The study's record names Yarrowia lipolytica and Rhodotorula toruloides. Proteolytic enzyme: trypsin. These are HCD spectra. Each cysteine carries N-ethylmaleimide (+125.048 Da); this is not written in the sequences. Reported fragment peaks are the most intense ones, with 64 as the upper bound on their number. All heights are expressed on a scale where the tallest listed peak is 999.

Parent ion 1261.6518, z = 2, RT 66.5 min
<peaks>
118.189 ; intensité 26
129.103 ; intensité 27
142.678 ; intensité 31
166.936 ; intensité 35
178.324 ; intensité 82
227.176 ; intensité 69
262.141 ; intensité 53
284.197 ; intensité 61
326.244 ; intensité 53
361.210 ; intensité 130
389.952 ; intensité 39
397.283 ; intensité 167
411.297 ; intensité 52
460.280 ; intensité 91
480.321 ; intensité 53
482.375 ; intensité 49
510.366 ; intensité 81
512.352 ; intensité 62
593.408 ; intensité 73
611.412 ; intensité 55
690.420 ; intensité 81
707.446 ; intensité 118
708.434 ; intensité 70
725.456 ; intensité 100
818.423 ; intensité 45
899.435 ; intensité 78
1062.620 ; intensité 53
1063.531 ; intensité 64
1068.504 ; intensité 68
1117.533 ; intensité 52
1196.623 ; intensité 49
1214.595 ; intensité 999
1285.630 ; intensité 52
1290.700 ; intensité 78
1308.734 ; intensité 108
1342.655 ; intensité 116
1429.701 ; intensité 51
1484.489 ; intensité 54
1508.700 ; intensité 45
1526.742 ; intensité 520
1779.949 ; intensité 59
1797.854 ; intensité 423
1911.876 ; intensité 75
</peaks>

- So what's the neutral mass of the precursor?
  2521.289 Da, the result of (m/z minus 1.00728) times 2.

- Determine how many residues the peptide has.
  26 residues in total.

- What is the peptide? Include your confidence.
  LLVALTNPSSPSGAPPSDADTAVVDK
Confidence: 99%

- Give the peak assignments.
  129.103 -> y1-H2O | 227.176 -> b2 | 262.141 -> y2 | 284.197 -> int. LVA | 326.244 -> b3 | 361.210 -> y3 | 397.283 -> b4 | 460.280 -> y4 | 482.375 -> a5 | 510.366 -> b5 | 593.408 -> b6-H2O | 611.412 -> b6 | 707.446 -> b7-H2O | 708.434 -> b7-NH3 | 725.456 -> b7 | 818.423 -> y8 | 899.435 -> y19++ | 1063.531 -> y22++ | 1117.533 -> y11 | 1214.595 -> y12 | 1285.630 -> y13 | 1290.700 -> b14-H2O | 1308.734 -> b14 | 1342.655 -> y14 | 1429.701 -> y15 | 1508.700 -> y16-H2O | 1526.742 -> y16 | 1797.854 -> y19 | 1911.876 -> y20

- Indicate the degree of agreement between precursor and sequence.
  Calculated m/z: 1261.6529; error: -0.8 ppm.